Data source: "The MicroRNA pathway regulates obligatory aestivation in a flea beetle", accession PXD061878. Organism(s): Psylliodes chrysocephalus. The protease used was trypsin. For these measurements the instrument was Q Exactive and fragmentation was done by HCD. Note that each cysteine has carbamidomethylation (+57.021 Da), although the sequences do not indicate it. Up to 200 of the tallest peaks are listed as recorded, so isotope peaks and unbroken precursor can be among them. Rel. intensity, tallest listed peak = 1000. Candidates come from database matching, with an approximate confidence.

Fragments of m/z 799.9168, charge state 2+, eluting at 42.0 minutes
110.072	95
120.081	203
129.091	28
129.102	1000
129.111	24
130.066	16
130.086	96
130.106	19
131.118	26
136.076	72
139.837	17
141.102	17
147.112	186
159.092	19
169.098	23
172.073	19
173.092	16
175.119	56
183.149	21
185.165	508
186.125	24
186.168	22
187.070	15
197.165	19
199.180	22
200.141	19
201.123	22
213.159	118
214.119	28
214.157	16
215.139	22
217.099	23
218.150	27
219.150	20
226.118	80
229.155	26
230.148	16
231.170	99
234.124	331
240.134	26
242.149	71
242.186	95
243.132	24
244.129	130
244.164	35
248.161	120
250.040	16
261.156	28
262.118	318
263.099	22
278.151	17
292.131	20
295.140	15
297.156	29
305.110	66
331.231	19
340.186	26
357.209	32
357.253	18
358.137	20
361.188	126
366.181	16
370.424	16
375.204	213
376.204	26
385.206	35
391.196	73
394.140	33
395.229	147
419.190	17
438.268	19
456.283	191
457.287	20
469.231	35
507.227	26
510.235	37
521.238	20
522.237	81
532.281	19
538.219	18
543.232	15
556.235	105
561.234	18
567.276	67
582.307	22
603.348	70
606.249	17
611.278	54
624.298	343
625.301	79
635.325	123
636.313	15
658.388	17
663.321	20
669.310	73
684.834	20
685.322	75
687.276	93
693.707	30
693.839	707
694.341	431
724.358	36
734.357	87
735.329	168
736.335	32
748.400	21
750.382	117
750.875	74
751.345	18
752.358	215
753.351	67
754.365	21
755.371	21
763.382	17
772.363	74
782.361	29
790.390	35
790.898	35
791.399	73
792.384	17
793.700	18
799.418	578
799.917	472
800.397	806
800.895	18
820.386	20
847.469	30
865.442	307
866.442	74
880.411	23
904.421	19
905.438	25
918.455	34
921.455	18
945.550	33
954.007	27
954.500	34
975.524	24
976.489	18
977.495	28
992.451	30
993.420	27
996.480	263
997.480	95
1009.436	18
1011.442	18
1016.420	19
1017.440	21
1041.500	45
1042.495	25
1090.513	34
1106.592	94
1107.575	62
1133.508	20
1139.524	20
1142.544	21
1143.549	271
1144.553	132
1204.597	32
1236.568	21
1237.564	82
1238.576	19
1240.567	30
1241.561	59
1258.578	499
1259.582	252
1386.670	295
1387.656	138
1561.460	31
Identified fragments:
F immonium: 120.081
y1-H2O: 129.102
y1-NH3: 130.086
y1: 147.112
a2: 185.165
a2 isotope: 186.168
b2: 213.159
y2-H2O: 230.148
int. IQ: 242.149
int. IK: 242.186
int. KD: 244.129
y2: 248.161
int. QGGD: 358.137
int. KDF: 391.196
int. DFM: 394.140
y3: 395.229
b4-H2O: 438.268
b4: 456.283
b4 isotope: 457.287
int. DFMI: 507.227
int. KDFM: 522.237
y5: 567.276
b5: 603.348
y6: 624.298
y6 isotope: 625.301
y12-H2O²⁺: 684.834
y12-NH3²⁺: 685.322
y12²⁺: 693.839
y12²⁺ isotope: 694.341
y7-NH3: 735.329
y7-NH3 isotope: 736.335
y13²⁺: 750.382
y7: 752.358
parent-NH3²⁺: 791.399
parent²⁺: 799.917
b7: 847.469
y8: 865.442
y8 isotope: 866.442
b8: 975.524
y9: 996.480
y9 isotope: 997.480
y10: 1143.549
y10 isotope: 1144.553
b11: 1204.597
y11-H2O: 1240.567
y11-NH3: 1241.561
y11: 1258.578
y11 isotope: 1259.582
y12: 1386.670
ID: VIKDFMIQGGDFTK, 0.99
PTMs: none | Chemical formula: C73H115N17O21S | Calculated mass: 1597.8174 Da | Intensity explained: 58% | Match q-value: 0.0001 | From protein: Peptidyl-prolyl cis-trans isomerase (PSYICH_LOCUS11068, A0A9P0D631) | Position in protein: 100-113 | Species: Psylliodes chrysocephalus | Neutral mass: 1597.819 Da